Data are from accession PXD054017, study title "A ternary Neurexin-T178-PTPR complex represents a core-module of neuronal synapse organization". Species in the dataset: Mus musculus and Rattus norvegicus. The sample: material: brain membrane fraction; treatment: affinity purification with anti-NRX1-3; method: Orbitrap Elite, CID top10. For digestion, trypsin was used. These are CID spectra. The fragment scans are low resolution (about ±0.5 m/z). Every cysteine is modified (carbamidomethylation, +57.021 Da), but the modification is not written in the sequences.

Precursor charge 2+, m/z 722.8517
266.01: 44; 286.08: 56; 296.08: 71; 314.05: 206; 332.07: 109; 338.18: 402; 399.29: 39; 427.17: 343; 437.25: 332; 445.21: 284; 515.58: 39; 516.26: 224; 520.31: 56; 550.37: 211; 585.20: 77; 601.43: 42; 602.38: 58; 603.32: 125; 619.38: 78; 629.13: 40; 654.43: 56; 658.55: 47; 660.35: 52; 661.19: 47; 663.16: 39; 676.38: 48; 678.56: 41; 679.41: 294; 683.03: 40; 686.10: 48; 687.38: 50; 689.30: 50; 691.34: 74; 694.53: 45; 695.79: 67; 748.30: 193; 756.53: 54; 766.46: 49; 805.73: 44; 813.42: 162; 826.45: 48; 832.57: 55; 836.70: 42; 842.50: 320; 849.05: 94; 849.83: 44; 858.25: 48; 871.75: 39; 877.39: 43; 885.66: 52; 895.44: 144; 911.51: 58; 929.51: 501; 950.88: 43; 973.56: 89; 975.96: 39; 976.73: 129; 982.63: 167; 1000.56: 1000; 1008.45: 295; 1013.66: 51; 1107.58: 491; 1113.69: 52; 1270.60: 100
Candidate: (fo)-SDTIASYELVYR
Assignment confidence: fairly high
Alternatives: nothing close
Mods: formylation on the N-terminus | Calculated monoisotopic mass: 1443.6882 Da | Precursor mass error: +0.5 ppm | Explained intensity: 73% | Precursor neutral mass: 1443.689 Da | Order not fixed by the main ion series: S1-T3
Ion assignments: 338.18 y(2) +YR | 437.25 y(3) +V | 550.37 y(4) +L | 679.41 y(5) +E | 842.50 y(6) +Y | 929.51 y(7) +S | 1000.56 y(8) +A | 1113.69 y(9) +I | 332.07 b(3) +(fo)-SDT | 445.21 b(4) +I | 516.26 b(5) +A | 603.32 b(6) +S | 766.46 b(7) +Y | 895.44 b(8) +E | 1008.45 b(9) +L | 1107.58 b(10) +V | 1270.60 b(11) +Y | 911.51 y(7)-H2O | 982.63 y(8)-H2O | 314.05 b(3)-H2O | 427.17 b(4)-H2O | 585.20 b(6)-H2O | 748.30 b(7)-H2O | 877.39 b(8)-H2O